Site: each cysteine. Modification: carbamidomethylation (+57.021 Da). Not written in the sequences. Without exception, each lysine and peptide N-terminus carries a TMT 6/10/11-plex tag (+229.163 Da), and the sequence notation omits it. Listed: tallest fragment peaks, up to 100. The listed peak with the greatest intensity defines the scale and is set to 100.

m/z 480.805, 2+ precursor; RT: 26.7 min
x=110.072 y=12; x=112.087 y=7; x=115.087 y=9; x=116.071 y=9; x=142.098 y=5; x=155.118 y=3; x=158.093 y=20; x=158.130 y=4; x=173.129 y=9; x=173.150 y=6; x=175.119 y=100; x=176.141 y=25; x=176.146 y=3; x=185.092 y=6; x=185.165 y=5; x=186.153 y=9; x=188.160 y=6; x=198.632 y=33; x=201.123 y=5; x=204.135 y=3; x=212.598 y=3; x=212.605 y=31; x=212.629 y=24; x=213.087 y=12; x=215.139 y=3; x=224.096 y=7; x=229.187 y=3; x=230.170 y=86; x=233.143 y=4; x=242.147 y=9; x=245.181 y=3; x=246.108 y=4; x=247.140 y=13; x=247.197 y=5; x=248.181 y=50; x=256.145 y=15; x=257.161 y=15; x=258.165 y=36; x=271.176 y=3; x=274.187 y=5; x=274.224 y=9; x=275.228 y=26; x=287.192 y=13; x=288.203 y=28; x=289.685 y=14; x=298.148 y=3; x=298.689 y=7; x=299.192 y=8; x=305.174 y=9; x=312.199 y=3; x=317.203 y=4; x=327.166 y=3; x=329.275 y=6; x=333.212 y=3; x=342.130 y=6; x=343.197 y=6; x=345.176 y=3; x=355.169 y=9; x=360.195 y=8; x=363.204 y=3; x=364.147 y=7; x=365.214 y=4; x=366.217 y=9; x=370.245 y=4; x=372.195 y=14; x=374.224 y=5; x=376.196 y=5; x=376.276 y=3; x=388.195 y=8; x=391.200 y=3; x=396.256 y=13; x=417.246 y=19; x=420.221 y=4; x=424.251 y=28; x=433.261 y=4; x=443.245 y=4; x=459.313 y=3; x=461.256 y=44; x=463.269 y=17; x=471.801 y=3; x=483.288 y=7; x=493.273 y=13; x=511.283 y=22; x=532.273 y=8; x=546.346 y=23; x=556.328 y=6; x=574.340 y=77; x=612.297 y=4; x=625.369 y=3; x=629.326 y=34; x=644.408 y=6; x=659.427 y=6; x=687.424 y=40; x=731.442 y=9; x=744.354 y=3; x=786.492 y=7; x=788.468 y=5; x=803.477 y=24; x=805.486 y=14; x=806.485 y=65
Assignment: SGSIIVR
P(correct): 0.99
Close rivals: nothing close
Modified residues: only the fixed ones
Bond coverage: 6 of 6
Order taken from the database: none
Fragment matches:
immonium R-NH3	112.087
y(1)-NH3	158.093
y(1)	175.119
tag ion	230.170
y(2)-NH3	257.161
y(2)	274.187
b(1)	317.203
y(3)-NH3	370.245
b(2)	374.224
a(3)	433.261
b(3)-H2O	443.245
b(3)	461.256
precursor-H2O++	471.801
a(4)	546.346
b(4)-H2O	556.328
b(4)	574.340
y(6)	644.408
a(5)	659.427
b(5)	687.424
b(6)	786.492

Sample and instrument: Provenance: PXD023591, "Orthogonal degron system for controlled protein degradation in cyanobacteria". Derived from Synechococcus elongatus PCC 7942 = FACHB-805. The sample: strain: PCC 7942; method: TMT labelling, nanoLC-MS/MS Q Exactive HF-X, HCD DDA; mixed conditions: uninduced, 2 h induced, 4 h induced degron system (3 replicates each). For digestion, trypsin was used.